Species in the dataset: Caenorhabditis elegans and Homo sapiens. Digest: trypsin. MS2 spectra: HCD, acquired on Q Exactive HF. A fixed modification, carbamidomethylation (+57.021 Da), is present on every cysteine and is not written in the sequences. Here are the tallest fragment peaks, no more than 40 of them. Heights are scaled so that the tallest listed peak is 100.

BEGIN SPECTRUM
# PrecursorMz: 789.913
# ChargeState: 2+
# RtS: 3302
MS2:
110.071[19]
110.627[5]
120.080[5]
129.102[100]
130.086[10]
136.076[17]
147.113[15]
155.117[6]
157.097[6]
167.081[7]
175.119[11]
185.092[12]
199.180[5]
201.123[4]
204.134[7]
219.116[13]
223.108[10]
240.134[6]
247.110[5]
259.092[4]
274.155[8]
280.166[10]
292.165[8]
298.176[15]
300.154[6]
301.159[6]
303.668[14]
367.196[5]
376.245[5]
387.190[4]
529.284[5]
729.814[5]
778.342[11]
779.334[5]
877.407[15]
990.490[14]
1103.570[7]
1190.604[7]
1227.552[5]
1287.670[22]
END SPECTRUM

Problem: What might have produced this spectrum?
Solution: KYPSIIVNCVEEK
P(correct): 99%

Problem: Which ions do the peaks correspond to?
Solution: [(129.102, "y1-18"), (130.086, "y1-17"), (136.076, "imm. Y"), (147.113, "y1"), (274.155, "b2-18"), (280.166, "int(PSI-18)"), (292.165, "b2"), (298.176, "int(PSI)"), (387.190, "y3-18"), (529.284, "b9-18^2"), (778.342, "y6"), (877.407, "y7"), (990.490, "y8"), (1103.570, "y9"), (1190.604, "y10"), (1287.670, "y11")]

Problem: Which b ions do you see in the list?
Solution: b2.